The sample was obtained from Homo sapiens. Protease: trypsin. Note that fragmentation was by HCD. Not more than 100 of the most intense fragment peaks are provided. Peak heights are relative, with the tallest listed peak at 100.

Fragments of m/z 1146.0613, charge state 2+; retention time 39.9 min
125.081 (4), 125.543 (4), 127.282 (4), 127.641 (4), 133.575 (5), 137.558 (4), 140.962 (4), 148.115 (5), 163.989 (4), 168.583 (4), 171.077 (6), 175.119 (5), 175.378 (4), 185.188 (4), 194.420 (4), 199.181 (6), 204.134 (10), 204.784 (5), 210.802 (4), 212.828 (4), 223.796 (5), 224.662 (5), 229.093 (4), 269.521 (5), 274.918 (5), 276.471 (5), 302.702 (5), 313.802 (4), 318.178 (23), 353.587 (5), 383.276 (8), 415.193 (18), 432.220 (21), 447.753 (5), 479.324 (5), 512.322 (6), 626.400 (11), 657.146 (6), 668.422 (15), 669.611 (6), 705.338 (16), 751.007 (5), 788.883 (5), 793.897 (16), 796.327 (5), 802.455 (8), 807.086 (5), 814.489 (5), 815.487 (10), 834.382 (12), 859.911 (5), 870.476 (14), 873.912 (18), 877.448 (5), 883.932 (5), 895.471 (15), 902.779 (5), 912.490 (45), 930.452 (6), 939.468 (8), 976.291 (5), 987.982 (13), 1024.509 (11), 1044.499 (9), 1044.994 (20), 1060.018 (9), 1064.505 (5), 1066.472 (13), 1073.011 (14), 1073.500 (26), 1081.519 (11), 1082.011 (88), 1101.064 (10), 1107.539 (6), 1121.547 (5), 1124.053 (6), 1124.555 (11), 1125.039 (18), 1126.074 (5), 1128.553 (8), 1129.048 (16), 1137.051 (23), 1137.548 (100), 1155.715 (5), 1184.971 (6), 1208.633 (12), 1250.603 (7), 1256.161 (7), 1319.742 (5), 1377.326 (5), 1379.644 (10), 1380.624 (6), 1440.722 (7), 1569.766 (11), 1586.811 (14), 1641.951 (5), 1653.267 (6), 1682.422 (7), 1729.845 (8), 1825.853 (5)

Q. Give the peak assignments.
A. 204.13 [y2], 318.18 [y3], 432.22 [y4], 705.34 [y6], 834.38 [y7], 1066.47 [y9], 1250.60 [y11], 1379.64 [y12], 383.28 [b3], 512.32 [b4], 668.42 [b5], 912.49 [b7], 1586.81 [b13], 793.90 [b13++], 873.91 [b14++], 930.45 [b15++], 1044.50 [b17++], 1073.01 [b18++], 415.19 [y4-NH3], 895.47 [b7-NH3], 1024.51 [b8-NH3], 1208.63 [b10-NH3], 1440.72 [b12-NH3], 1569.77 [b13-NH3], 1064.51 [b18-NH3++], 199.18 [a2], 1137.05 [prec-H2O++], 1137.55 [prec-NH3++], 229.09 [NN internal], 1044.99 [b17++ iso1]

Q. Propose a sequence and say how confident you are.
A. IIREREDEIATMEC(cam)INNGK
ID confidence: 0.99

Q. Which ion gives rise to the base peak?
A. At m/z 1137.548 the ion is prec-NH3++, which denotes the whole peptide after loss of ammonia.

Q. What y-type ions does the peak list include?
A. y2, y3, y4, y6, y7, y9, y11 and y12.